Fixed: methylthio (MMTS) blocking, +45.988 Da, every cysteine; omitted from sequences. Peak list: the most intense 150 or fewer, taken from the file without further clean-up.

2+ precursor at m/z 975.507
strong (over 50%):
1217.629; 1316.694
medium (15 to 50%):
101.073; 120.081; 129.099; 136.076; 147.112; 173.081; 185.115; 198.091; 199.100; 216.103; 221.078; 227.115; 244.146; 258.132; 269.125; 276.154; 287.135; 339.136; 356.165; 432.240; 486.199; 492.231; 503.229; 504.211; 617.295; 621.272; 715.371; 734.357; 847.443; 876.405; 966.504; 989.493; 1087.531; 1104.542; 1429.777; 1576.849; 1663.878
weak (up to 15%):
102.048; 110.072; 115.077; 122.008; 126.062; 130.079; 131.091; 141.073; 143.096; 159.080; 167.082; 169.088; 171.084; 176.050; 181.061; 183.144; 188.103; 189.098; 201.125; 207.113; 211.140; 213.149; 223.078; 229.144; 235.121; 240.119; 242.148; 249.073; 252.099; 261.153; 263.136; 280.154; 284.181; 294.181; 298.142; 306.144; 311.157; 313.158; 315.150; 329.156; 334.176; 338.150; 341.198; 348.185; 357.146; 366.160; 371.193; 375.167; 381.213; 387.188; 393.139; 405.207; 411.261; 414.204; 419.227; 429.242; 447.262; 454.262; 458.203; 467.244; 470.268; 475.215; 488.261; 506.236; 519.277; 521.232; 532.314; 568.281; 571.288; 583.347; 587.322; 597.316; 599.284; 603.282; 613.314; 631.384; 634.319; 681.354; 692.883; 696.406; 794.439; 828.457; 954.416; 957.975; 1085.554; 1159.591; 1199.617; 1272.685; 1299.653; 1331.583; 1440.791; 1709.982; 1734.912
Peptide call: QSASFLVLQEILESEEK
Confidence: almost certain
Alternatives: none
Modified residues: none; Chemical formula: C86H140N20O31; Intensity explained: 42%; Cleavages seen: 13 of 16; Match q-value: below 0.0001; Organism: Gallus gallus; Neutral mass: 1948.999 Da; Order not fixed by the main ion series: Q1-S2, Q9-E10, S14-E15
Peak labels: 120.081 imm(F), 147.112 y1, 188.103 a2, 242.148 int(LQ), 269.125 b3-H2O, 276.154 y2, 287.135 b3, 306.144 int(ASF), 371.193 int(LQE), 387.188 y3-H2O, 419.227 int(ASFL), 447.262 int(SFLV), 492.231 y4, 503.229 b5-H2O, 504.211 b5-NH3, 521.232 b5, 617.295 b6-NH3, 621.272 y5, 634.319 b6, 715.371 b7-H2O, 734.357 y6, 828.457 b8-H2O, 847.443 y7, 966.504 parent-H2O++, 1085.554 b10-H2O, 1104.542 y9, 1217.629 y10, 1316.694 y11, 1429.777 y12, 1576.849 y13, 1663.878 y14, 1734.912 y15

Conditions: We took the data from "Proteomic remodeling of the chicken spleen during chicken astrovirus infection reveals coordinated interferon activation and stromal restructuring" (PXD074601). In terms of species, the sample is from Gallus gallus. Sample details: strain: specific-pathogen-free White Leghorn; material: spleen; time: 4 days post-infection. Digest: trypsin. Instrument of acquisition: Q Exactive.